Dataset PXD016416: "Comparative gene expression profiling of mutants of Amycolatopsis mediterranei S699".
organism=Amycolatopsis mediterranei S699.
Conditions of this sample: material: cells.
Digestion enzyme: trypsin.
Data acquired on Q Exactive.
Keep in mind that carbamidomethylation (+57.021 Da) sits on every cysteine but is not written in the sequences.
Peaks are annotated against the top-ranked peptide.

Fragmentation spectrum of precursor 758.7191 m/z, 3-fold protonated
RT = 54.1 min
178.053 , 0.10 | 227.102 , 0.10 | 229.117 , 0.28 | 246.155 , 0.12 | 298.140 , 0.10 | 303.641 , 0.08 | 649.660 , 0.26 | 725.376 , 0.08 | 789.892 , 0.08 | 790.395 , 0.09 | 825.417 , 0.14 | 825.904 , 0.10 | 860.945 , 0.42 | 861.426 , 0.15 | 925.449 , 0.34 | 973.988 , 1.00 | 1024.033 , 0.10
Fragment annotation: 246.155 y2 +AR | 725.376 y12^2 | 789.892 y13^2 +E | 825.417 y14^2 +A | 860.945 y15^2 +A | 925.449 y16^2 +E | 973.988 y17^2 +P | 649.660 y17^3 | 229.117 b2 +ID | 227.102 int PE | 298.140 int PEA | 790.395 y13^2 M+1
Candidates, best first:
* IDVPEAAELAEFVRPDFEAR, probability 90%
Modifications: none | Chemical formula: C102H156N26O33 | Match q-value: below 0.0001 | Protein match: GTPase Obg (obgE, A0A9R0P366) | Location: 290-309 | Neutral mass: 2273.135 Da | Order not fixed by the main ion series: I1-D2, L9-E18, A19-R20